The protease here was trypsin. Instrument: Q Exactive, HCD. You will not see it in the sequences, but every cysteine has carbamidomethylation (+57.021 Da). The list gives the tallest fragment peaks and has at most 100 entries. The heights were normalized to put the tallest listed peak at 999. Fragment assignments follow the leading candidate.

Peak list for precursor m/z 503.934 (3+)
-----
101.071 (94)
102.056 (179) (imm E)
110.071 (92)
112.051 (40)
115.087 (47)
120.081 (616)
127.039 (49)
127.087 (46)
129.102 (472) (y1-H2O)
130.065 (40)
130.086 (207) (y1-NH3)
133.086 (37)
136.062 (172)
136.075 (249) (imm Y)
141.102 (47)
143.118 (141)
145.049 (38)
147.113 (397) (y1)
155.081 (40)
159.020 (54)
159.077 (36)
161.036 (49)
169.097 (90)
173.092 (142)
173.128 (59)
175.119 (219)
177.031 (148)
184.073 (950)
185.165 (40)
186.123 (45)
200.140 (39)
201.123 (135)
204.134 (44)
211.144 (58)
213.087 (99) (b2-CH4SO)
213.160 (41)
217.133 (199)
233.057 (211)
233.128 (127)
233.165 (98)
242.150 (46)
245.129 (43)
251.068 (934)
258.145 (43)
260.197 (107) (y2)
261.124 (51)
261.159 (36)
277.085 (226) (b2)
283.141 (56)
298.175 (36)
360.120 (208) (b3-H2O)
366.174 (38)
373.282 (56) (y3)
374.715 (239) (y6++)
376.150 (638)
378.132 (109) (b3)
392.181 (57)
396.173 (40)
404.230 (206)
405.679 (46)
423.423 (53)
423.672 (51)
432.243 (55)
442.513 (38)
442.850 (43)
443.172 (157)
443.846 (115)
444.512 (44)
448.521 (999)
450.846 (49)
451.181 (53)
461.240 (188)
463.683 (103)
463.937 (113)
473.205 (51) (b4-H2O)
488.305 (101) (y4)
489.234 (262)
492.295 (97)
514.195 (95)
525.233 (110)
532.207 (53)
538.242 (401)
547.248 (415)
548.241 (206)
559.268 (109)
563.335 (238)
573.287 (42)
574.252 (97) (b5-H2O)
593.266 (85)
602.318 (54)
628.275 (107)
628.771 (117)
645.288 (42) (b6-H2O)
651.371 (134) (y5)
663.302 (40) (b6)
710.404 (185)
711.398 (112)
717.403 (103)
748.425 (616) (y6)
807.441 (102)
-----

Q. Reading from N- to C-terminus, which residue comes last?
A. Lysine, written K.

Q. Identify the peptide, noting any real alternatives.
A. M(+15.99)ETITAVPYDILK
Confidence: confident
Also possible: n/a